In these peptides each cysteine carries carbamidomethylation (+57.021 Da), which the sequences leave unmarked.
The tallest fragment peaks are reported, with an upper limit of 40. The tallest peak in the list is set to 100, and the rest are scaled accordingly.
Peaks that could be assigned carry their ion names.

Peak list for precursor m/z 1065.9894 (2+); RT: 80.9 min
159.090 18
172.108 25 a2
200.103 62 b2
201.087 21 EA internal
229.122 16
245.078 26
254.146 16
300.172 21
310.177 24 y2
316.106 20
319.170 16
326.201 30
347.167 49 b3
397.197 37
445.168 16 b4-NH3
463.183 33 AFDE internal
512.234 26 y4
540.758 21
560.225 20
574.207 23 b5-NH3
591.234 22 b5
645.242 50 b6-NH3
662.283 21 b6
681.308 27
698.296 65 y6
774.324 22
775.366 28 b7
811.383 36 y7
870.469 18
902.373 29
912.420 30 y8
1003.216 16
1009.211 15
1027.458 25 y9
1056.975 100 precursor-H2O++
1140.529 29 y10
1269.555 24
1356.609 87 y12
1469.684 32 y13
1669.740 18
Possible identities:
- QAFDEAISELDTLGEDSYK	confident
Monoisotopic mass: 2129.9641 Da | Mass error: +0.1 ppm | Intensity explained: 66% | Bond coverage: 12 of 18 | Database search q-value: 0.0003 | Order not shown by the fragments: Q1-A2, D4-E5, S8-E9, G14-E15, D16-S17, Y18-K19

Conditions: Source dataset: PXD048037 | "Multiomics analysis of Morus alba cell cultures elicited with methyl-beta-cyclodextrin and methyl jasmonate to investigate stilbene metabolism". Organism of origin: Morus alba. Lyophilized cells washed, phenol protein extraction, methanol/ammonium acetate precipitation, trypsin digestion, C18 cleanup; Agilent 1290 UHPLC with AdvanceBio Peptide mapping column, 3-40% ACN gradient, 6550 iFunnel Q-TOF, Auto MS/MS top 20, label-free. Conditions of this sample: material: suspension culture cells; extract: total protein, phenol extraction, tryptic digest. For digestion, trypsin was used. For these measurements the instrument was 6550 iFunnel Q-TOF LC/MS and fragmentation was done by CID.